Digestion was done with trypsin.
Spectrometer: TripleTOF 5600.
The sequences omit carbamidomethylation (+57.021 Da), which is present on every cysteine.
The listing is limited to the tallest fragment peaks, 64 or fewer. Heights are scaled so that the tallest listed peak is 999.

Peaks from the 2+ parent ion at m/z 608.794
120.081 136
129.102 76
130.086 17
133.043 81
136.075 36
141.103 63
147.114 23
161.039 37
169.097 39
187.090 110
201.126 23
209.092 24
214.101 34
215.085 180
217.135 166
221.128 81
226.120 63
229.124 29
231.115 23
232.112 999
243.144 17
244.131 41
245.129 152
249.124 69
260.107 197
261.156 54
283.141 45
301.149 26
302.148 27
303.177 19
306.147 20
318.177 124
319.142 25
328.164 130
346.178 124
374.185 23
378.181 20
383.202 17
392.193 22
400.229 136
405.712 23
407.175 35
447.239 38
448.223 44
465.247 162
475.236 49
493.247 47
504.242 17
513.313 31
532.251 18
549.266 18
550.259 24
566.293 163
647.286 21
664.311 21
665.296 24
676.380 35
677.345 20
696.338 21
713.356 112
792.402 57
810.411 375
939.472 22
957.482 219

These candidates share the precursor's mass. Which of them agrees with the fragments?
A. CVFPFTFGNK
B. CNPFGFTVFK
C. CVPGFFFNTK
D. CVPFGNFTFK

Final answer: A, CVFPFTFGNK. Per candidate, the matched b and y ions number 11 for A, 1 for B, 3 for C and 4 for D.

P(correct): 0.99
Matched peaks: 120.081 immonium F | 129.102 y1-H2O | 130.086 y1-NH3 | 133.043 a1 | 147.114 y1 | 217.135 int FP-CO | 221.128 int FT-CO | 231.115 int FT-H2O | 232.112 a2 | 243.144 y2-H2O | 244.131 y2-NH3 | 245.129 int FP | 249.124 int FT | 260.107 b2 | 261.156 y2 | 301.149 y3-NH3 | 306.147 int TFG | 318.177 y3 | 319.142 int FGN | 328.164 int PFT-H2O | 346.178 int PFT | 405.712 y7++ | 407.175 b3 | 448.223 y4-NH3 | 465.247 y4 | 493.247 int FPFT | 549.266 y5-NH3 | 566.293 y5 | 664.311 int PFTFGN | 696.338 y6-NH3 | 713.356 y6 | 792.402 y7-H2O | 810.411 y7 | 939.472 y8-H2O | 957.482 y8